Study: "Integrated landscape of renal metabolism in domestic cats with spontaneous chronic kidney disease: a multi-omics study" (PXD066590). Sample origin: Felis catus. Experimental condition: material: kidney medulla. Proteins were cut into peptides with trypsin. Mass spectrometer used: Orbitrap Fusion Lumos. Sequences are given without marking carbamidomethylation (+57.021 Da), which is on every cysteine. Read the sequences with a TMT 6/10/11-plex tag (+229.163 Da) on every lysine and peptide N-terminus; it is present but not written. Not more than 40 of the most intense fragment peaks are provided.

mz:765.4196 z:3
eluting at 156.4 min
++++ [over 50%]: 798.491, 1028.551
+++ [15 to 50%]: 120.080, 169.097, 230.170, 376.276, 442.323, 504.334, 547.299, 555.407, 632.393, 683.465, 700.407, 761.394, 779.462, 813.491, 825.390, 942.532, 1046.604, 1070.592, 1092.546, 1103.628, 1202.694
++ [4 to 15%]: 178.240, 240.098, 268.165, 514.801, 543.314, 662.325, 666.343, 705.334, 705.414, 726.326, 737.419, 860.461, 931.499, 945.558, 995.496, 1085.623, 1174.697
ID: VILQDFTGVPAVVDFAAM(ox)R
Conf.: 0.99
Other possibilities: none found
Mods: oxidation on M18
Chemical formula: C102[13C]4H169N24[15N]O29S
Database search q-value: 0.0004
Protein's organism: Felis catus
Measured neutral mass: 2293.237 Da
Peak assignments:
ion	m/z
Imm-F	120.080
PA internal	169.097
whole tag	230.170
VPA internal	268.165
b2	442.323
y5-CH4SO	547.299
b3	555.407
y6-CH4SO	662.325
y13-H2O++	666.343
b4	683.465
y6	726.326
y7-CH4SO	761.394
b5	798.491
y7	825.390
y8-CH4SO	860.461
y9-CH4SO	931.499
b6	945.558
y9	995.496
y10-CH4SO	1028.551
b7	1046.604
b8-H2O	1085.623
y10	1092.546
b8	1103.628
a9	1174.697
b9	1202.694